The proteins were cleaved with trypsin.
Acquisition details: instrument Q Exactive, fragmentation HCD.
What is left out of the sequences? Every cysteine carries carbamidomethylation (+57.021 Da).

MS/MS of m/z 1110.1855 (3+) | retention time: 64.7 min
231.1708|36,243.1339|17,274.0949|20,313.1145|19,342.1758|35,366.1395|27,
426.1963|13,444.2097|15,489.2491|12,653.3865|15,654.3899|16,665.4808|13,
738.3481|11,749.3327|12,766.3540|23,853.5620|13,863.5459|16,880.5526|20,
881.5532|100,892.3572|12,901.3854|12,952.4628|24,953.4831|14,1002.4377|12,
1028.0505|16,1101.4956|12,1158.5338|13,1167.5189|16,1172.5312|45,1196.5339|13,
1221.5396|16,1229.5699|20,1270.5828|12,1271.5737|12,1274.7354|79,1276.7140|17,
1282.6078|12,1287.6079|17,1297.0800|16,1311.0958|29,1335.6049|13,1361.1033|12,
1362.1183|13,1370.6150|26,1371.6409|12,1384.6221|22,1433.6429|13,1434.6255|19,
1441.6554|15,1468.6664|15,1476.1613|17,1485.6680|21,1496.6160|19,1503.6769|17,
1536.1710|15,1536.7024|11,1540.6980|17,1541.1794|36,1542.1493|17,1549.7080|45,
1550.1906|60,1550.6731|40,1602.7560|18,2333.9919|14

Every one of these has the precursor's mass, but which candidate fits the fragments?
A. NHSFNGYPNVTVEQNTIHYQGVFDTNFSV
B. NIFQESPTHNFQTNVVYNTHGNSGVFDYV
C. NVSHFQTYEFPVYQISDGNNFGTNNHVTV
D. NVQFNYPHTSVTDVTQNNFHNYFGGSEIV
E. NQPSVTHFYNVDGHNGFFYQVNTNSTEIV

D fits best. Matched ions (b and y): 1 for A, 0 for B, 1 for C, 15 for D and 4 for E.

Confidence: secure
Peak identities:
y2 231.17
y13++ 749.33
b3 342.18
b4 489.25
b6 766.35
b9 1101.50
b11 1287.61
b13 1503.68
b14 1602.76
b20++ 1172.53
b21++ 1229.57
b22++ 1311.10
b23++ 1384.62
b25++ 1441.66
b27++ 1549.71
b11-NH3 1270.58
b12-NH3 1371.64
b13-H2O 1485.67
b26-H2O++ 1476.16
b27-H2O++ 1540.70
b27-NH3++ 1541.18
internal-DVTQ 444.21